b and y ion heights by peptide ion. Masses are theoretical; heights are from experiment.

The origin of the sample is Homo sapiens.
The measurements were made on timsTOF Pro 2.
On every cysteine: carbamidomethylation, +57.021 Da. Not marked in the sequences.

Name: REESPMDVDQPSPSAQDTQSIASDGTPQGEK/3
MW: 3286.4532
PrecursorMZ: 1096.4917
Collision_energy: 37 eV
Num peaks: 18
558.288 46 y5
594.253 58 b10^2
659.336 62 y6
716.357 61 y7
778.338 33 b14^2
845.346 36 b7
918.416 10 y9
935.400 100 b17^2
944.414 24 b8
958.945 63 y19^2
985.923 62 b18^2
989.453 55 y10
1049.953 43 b19^2
1050.988 23 y21^2
1059.441 14 b9
1150.011 20 b21^2
1187.500 10 b10
1315.070 76 b25^2

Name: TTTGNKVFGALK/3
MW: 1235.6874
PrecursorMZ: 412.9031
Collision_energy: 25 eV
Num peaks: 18
260.197 23 y2
317.700 22 y6^2
361.172 17 b4
381.747 27 y7^2
388.255 25 y4
438.769 18 y8^2
467.279 58 y9^2
475.215 21 b5
517.803 83 y10^2
535.324 100 y5
568.327 39 y11^2
603.310 29 b6
634.392 55 y6
702.378 11 b7
762.487 39 y7
876.530 19 y8
933.552 21 y9
977.505 14 b10

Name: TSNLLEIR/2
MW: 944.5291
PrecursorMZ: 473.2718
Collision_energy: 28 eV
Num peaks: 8
288.203 26 y2
303.130 10 b3
416.214 16 b4
417.246 51 y3
530.330 100 y4
643.414 55 y5
757.457 81 y6
844.489 32 y7

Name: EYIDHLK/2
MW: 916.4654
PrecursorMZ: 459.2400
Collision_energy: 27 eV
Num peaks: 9
260.197 17 y2
397.256 46 y3
406.197 4 b3
512.283 84 y4
521.224 14 b4
625.367 100 y5
658.283 3 b5
771.367 7 b6
788.430 32 y6